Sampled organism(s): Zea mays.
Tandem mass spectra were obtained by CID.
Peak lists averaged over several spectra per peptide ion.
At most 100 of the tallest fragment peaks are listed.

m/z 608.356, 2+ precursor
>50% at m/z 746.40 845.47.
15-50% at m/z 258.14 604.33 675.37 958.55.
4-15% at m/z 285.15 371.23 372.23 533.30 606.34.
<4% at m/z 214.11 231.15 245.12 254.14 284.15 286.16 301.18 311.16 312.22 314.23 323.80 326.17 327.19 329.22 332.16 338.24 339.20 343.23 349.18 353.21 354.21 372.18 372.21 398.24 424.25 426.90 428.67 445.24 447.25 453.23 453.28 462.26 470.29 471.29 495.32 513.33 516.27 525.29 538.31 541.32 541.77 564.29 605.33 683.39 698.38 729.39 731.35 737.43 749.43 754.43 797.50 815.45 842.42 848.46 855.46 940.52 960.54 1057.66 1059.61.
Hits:
1. SAVLVAAAALSSR, almost certain
Mods: none
Calculated monoisotopic mass: 1214.6983 Da
Matched intensity: 76%
Peak labels: 349.18 = y3, 462.26 = y4, 533.30 = y5, 604.33 = y6, 675.37 = y7, 746.40 = y8, 845.47 = y9, 958.55 = y10, 258.14 = b3, 470.29 = b5, 541.32 = b6, 683.39 = b8, 754.43 = b9, 245.12 = y2-17, 332.16 = y3-17, 445.24 = y4-17, 516.27 = y5-17, 729.39 = y8-17, 940.52 = y10-18, 353.21 = b4-18, 513.33 = a6, 214.11 = int AAA, 285.15 = int AAAA, 312.22 = int VLV